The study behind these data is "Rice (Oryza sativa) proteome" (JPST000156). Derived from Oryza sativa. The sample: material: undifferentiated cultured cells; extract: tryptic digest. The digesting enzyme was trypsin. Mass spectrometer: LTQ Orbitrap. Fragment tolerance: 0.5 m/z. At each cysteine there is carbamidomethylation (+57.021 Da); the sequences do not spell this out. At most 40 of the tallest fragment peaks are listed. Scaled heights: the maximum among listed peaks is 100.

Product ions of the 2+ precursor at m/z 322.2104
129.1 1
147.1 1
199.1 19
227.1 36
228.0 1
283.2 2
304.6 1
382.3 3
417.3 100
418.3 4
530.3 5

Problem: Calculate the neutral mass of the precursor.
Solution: Computed: 642.406 Da. Method: (m/z − 1.00728) × 2.

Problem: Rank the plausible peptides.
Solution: LIAAAGK
Probability correct: 95%
Other possibilities: none found

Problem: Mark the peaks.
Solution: 417.3: y5; 227.1: b2; 199.1: a2; 530.3: y6; 418.3: y5 M+1; 147.1: y1; 129.1: y1-18

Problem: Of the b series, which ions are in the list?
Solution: b2.

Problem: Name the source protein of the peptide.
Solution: BTB/POZ domain containing protein (OsJ_34524, B9G8E8), residues 356 to 362; it is shared, with other genes numbering 2.

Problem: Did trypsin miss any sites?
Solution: No missed cleavages.